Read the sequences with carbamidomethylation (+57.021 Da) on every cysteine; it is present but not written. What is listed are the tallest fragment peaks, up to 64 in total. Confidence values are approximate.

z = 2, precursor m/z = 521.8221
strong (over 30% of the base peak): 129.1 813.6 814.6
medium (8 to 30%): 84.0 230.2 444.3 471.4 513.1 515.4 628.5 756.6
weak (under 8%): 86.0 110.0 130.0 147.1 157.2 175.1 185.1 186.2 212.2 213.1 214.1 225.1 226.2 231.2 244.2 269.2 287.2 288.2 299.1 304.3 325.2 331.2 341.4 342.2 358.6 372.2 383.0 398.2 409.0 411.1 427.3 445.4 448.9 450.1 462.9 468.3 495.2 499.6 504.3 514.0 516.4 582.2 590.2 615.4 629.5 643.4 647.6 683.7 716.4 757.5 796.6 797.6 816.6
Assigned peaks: [(813.6, "y8+"), (814.6, "y8+ iso1"), (515.4, "y5+"), (471.4, "y9++"), (230.2, "b2+"), (628.5, "y6+"), (756.6, "y7+"), (444.3, "y4+"), (513.1, "precursor-H2O++"), (175.1, "y1+"), (212.2, "b2-H2O+"), (629.5, "y6+ iso1"), (516.4, "y5+ iso1"), (86.0, "L/I immonium"), (757.5, "y7+ iso1"), (269.2, "b3-H2O+"), (288.2, "y2+"), (445.4, "y4+ iso1"), (157.2, "y1-H2O+"), (398.2, "b4-NH3+"), (427.3, "y4-NH3+"), (287.2, "b3+")]
Assignment: TKGQLAGVLR, 99%
Monoisotopic mass: 1041.6295 Da; Error: +0.2 ppm; Protein match: Transmembrane protein (TGME49_258870, S8F787)

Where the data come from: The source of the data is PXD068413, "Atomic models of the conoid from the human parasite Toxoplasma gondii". In terms of species, the sample is from Toxoplasma gondii. Enzyme used for proteolysis: trypsin. Note that the instrument was Orbitrap Eclipse. Fragment masses are of low resolution, good to about 0.5 m/z.